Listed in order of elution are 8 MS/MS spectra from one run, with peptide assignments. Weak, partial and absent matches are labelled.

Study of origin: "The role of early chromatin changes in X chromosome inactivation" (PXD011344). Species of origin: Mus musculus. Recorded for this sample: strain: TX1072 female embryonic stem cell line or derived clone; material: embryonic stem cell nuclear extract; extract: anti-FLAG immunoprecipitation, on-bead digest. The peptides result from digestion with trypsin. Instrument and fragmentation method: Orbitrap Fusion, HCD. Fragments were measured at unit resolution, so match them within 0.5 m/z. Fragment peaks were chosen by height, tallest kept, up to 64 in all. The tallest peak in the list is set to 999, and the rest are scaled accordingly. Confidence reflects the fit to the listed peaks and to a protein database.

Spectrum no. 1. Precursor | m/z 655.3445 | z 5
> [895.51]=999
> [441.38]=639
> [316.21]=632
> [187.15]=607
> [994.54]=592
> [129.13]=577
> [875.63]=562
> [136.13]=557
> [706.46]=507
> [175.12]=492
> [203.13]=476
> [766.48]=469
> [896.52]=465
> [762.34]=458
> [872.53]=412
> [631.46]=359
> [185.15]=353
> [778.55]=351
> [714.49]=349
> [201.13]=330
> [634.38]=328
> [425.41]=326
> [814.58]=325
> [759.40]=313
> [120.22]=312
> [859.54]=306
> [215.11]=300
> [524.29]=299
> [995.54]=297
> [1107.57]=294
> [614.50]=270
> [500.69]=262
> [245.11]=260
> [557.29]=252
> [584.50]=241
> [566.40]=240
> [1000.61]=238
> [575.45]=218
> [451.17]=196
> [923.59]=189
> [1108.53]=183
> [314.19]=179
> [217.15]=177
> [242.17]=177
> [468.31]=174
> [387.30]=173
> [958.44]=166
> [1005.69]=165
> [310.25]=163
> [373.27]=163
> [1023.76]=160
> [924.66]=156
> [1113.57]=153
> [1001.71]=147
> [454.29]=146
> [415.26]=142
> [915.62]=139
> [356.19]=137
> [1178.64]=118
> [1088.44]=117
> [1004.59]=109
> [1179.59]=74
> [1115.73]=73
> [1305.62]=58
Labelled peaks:
y1 +R: 175.12
y3 +VV: 373.27
y3++: 187.15
y5 +EE: 631.46
y5++: 316.21
y6 +Q: 759.40
y7 +L: 872.53
y8 +K: 1000.61
y9 +L: 1113.57
y9++: 557.29
y13++: 778.55
b10++: 584.50
b12++ +ED: 706.46
b16++: 923.59
b18++ +AE: 1023.76
y3-NH3 or b6++: 356.19
immonium F: 120.22
y8 iso1: 1001.71
First choice: KFAHLLNQSQEDFSAEAELLKLQEEVVR picked at isotope +1
Conf.: 60%
Alternatives: KFAHLLN[Deamidated]QSQEDFSAEAELLKLQEEVVR (confidence 5%)
A deamidated peptide is hard to tell from a heavier isotope of the unmodified one.
Precursor neutral mass: 3271.686 Da (M+1 peak)

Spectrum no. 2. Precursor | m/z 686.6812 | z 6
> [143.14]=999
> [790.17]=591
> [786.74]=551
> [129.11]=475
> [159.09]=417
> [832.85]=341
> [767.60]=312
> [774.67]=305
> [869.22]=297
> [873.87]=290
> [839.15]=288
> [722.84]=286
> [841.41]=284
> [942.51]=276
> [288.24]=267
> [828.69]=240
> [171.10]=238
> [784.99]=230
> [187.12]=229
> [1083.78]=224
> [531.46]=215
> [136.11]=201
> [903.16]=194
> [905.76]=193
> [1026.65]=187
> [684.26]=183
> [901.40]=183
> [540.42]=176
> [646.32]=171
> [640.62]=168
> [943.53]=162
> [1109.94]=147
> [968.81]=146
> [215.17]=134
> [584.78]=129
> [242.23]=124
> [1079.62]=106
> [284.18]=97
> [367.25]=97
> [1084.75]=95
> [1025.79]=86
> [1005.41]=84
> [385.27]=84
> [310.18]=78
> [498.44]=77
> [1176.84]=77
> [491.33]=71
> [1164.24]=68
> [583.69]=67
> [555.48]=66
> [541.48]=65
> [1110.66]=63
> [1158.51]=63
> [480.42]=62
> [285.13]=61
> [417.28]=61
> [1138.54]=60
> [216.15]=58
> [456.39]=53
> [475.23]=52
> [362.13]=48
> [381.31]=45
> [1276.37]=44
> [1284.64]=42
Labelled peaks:
y2 +LR: 288.24
y3 +E: 417.28
y4 +N: 531.46
y6 +FY: 841.41
y7 +T: 942.51
y8 +H: 1079.62
y8++: 540.42
y11++ +IW[Dioxidation]H: 774.67
y13++ +EK: 903.16
y16++ +DDM: 1083.78
y16+++: 722.84
y17++ +W: 1176.84
y17+++: 784.99
y26+++: 1109.94
y27+++ +Y: 1164.24
b2 +GI: 171.10
b3 +L: 284.18
b4 +T: 385.27
b5 +L: 498.44
b4-H2O: 367.25
b5-H2O: 480.42
b10-H2O: 1110.66
a2: 143.14
immonium Y: 136.11
immonium W: 159.09
y7 iso1: 943.53
First choice: GILTLKYPIEHGIITNWDDMEKIW[Dioxidation]HHTFYNELR
Conf.: 80%
Alternatives: n/a
Precursor neutral mass: 4114.044 Da

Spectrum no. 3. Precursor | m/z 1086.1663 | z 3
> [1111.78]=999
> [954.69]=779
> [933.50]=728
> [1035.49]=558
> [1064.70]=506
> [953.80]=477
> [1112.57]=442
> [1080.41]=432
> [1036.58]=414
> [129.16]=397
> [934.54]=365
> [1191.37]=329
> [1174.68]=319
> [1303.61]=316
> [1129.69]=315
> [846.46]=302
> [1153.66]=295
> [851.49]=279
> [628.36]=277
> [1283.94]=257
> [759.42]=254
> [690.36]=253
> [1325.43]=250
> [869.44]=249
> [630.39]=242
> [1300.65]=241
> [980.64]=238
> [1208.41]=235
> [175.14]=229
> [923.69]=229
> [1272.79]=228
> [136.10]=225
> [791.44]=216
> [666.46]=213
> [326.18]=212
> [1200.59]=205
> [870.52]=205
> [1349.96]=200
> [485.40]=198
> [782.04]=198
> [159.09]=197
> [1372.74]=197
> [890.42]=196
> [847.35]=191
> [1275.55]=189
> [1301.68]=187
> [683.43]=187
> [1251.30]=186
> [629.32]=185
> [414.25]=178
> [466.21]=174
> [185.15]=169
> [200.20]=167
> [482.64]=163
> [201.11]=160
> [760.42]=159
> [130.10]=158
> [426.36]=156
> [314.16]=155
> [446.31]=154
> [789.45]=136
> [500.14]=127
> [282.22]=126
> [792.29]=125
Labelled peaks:
y1 +R: 175.14
y3++ +AA: 159.09
y4 +E: 446.31
y6 +AL: 630.39
y7 +E: 759.42
y8 +S: 846.46
y9 +S: 933.50
y11 +QL: 1174.68
y12 +E: 1303.61
y20++: 1111.78
b2 +AK: 200.20
b4 +VD: 414.25
b6 +EF: 690.36
b9 +PLC[Dioxidation]: 1035.49
b24++: 1349.96
y14-H2O++: 789.45
y16-H2O++: 890.42
b3-NH3: 282.22
b20-H2O++: 1153.66
p-H2O+++: 1080.41
immonium Y: 136.10
y7 iso1: 760.42
y8 iso1: 847.35
y9 iso1: 934.54
b9 iso1: 1036.58
First choice: AKVDEFPLC[Dioxidation]GHMVSDEYEQLSSEALEAAR
Conf.: 75%
Alternatives: AKVDEFPLCGHM[Dioxidation]VSDEYEQLSSEALEAAR (confidence 5%)
The doubt is over which residue is modified.
Precursor neutral mass: 3255.477 Da

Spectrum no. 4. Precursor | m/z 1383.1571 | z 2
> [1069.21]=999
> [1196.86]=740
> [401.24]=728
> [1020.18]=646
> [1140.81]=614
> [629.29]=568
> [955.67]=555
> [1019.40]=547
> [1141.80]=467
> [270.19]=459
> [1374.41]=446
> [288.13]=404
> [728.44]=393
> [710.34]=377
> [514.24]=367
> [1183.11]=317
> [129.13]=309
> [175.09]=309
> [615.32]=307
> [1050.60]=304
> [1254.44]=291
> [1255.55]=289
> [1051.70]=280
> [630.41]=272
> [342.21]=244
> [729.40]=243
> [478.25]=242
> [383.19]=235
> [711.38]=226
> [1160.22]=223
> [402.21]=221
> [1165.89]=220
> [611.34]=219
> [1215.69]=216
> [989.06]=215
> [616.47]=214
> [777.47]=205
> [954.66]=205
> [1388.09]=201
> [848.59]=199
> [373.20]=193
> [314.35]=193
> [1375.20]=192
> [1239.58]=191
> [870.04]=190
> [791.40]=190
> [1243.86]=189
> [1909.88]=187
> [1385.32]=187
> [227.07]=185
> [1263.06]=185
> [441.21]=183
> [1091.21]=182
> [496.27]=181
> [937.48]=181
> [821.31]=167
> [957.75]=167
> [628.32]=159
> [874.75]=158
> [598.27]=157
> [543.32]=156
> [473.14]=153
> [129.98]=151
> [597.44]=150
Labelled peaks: none made
First choice: unknown
Precursor neutral mass: 2764.300 Da

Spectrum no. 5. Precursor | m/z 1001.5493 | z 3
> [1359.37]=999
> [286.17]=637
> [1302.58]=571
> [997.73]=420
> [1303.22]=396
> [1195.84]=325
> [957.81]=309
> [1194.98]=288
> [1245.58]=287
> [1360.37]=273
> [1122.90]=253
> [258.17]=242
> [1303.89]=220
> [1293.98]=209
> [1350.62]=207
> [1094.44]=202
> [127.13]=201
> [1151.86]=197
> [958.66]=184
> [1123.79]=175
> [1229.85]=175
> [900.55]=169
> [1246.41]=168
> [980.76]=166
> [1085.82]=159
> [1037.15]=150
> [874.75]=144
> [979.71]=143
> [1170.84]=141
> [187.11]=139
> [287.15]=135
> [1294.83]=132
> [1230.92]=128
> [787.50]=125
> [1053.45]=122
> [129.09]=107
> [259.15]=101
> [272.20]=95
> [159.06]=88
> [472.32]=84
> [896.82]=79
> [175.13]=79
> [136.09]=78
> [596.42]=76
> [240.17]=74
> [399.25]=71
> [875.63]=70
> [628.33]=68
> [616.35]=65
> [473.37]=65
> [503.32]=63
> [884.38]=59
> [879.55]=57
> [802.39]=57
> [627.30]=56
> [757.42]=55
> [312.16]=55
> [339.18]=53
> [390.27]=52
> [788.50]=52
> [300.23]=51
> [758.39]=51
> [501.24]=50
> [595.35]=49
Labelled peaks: none made
First choice: unassigned
Precursor neutral mass: 3001.626 Da

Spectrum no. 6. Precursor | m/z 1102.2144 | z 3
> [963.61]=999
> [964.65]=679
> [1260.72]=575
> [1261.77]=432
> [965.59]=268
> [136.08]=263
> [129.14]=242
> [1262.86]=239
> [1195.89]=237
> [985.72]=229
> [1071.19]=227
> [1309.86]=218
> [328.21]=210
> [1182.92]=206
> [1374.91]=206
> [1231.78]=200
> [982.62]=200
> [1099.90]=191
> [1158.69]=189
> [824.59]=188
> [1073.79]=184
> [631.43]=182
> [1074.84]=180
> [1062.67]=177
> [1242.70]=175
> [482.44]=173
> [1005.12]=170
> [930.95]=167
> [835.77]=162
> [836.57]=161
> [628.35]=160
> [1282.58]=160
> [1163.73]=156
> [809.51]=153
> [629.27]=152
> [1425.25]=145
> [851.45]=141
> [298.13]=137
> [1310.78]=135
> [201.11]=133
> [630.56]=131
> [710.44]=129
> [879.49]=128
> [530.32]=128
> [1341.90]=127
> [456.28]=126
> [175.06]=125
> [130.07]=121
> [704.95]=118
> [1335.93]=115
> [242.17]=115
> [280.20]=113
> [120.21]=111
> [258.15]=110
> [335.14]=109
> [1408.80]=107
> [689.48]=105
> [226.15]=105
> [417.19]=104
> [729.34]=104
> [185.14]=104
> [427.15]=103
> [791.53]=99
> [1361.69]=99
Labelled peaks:
y3 +STK: 335.14
y6 +YIV: 710.44
y7 +V: 809.51
y9 +PG: 963.61
y9++: 482.44
y10 +V: 1062.67
y11 +T: 1163.73
y12 +P: 1260.72
y20++: 1073.79
y22++ +ED: 1195.89
y24++ +DL: 1309.86
b3 +VDI: 328.21
b4 +Q: 456.28
b10: 1158.69
b19++: 1071.19
y1-H2O: 129.14
y5-NH3: 530.32
y7-H2O: 791.53
y18-H2O++: 985.72
immonium F: 120.21
immonium Y: 136.08
y9 iso1: 964.65
y12 iso1: 1261.77
First choice: VDIQTEDLEDGTCKVSYFPTVPGVYIVSTK picked at isotope +1
Conf.: 90%
Alternatives: n/a
Theoretical neutral mass: 3302.6268 Da | Precursor neutral mass: 3303.621 Da (M+1 peak)

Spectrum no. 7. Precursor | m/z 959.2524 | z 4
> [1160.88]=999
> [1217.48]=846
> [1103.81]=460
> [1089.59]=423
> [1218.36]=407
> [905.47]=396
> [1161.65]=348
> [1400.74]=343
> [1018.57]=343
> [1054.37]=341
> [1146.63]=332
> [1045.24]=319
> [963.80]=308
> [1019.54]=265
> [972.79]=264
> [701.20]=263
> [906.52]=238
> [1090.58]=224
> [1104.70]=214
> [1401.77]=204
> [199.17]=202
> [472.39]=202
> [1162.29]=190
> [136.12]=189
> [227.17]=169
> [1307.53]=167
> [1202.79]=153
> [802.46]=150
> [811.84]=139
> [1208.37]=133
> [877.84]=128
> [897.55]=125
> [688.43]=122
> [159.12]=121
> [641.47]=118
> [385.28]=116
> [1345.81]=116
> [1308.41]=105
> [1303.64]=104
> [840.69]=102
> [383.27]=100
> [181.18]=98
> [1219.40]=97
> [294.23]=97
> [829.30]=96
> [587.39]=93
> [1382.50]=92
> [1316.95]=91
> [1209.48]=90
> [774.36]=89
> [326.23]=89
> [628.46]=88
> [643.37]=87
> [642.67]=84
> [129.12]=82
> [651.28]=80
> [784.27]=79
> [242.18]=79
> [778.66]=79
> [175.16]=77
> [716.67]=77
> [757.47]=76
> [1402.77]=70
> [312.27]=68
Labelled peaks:
y1 +R: 175.16
y3 +PL: 385.28
y4 +S: 472.39
y5 +D: 587.39
y5++: 294.23
y6 +T: 688.43
y7 +N: 802.46
y8 +C: 905.47
y9 +L: 1018.57
y10 +A: 1089.59
y11 +I: 1202.79
y12 +T: 1303.64
y13 +P: 1400.74
y13++: 701.20
y14++ +L: 757.47
b2 +LL: 227.17
b3 +V: 326.23
b6 +VTD: 641.47
b12: 1345.81
b14++ +PL: 778.66
b15++ +T: 829.30
b18++ +EAS: 972.79
b19++ +Y: 1054.37
b20++ +V: 1103.81
b21++ +N: 1160.88
b21+++: 774.36
b22++ +L: 1217.48
b22+++: 811.84
b18-H2O++: 963.80
b19-H2O++: 1045.24
b22-H2O++: 1208.37
a2: 199.17
immonium Y: 136.12
y8 iso1: 906.52
y9 iso1: 1019.54
y10 iso1: 1090.58
y13 iso1: 1401.77
First choice: LLVVTDPRADHQPLTEASYVNLPTIALCNTDSPLR picked at isotope +1
Conf.: 60%
Alternatives: LLVVTDPRADHQPLTEASYVN[Deamidated]LPTIALCNTDSPLR (confidence 10%); LLVVTDPRADHQ[Deamidated]PLTEASYVNLPTIALCNTDSPLR (confidence 10%)
Precursor neutral mass: 3832.980 Da (M+1 peak)

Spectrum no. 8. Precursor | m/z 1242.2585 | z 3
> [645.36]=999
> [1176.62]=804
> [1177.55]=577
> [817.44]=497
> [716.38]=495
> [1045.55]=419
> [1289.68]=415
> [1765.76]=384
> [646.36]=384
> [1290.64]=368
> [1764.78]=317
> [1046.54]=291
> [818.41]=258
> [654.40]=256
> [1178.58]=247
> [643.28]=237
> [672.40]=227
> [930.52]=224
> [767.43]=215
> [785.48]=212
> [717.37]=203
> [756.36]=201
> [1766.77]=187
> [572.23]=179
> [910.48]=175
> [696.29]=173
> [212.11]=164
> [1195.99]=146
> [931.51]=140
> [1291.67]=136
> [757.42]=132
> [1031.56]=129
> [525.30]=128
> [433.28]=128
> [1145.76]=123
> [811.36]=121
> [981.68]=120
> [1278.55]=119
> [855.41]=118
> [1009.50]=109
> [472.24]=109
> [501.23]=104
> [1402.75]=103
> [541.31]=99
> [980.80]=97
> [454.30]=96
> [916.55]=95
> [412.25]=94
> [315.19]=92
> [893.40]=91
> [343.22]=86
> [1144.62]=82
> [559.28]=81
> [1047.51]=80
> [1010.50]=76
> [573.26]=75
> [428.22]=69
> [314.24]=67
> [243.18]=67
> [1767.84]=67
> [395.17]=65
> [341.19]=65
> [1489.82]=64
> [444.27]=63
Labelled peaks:
y17++: 910.48
y21++: 1045.55
y25++: 1195.99
b13++: 572.23
b19++: 817.44
b24++: 980.80
b2-NH3: 243.18
b3-NH3: 314.24
b39-H2O++: 1765.76
a8: 716.38
First choice: KMAAAAAEASGPSCSSAAAAAGAGAAGVSEWLVLRDGCMR picked at isotope +2
Conf.: 60%
Alternatives: n/a
Precursor neutral mass: 3723.754 Da (M+2 peak)